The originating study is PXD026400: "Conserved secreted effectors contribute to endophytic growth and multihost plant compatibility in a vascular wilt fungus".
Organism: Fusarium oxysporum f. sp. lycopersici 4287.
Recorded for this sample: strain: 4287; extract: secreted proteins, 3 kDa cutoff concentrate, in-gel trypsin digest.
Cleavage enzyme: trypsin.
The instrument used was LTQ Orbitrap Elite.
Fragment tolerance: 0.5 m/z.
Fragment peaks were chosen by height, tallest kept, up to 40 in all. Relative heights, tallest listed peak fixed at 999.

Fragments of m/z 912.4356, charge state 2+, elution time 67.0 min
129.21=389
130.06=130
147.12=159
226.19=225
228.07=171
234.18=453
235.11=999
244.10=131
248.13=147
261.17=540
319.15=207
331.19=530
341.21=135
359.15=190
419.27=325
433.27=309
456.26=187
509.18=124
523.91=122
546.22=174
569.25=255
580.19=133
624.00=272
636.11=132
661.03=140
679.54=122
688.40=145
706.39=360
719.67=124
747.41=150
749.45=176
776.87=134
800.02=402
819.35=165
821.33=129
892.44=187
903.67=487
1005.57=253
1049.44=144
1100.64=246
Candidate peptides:
  HPNEDLILADCGIGDNK [almost certain]
Mods: none
Chemical formula: C76H122N22O28S
Theoretical neutral mass: 1822.8520 Da
Mass error: +2.6 ppm
Taxon: Fusarium oxysporum
Neutral mass: 1822.857 Da
Residues the ladder does not order: H1-P2, N3-I7, D10-G12, G14-D15
Assigned peaks: 129.21 is y1-H2O | 147.12 is y1 | 235.11 is b2 | 244.10 is y2-NH3 | 261.17 is y2 | 331.19 is b3-H2O | 359.15 is y3-NH3 | 433.27 is y4 | 546.22 is y5 | 688.40 is b6-H2O or y7-H2O | 706.39 is y7 or b6 | 819.35 is b7 | 821.33 is y8 | 892.44 is y9 | 903.67 is precursor-H2O^2 | 1005.57 is y10 | 1100.64 is b10-H2O or y11-H2O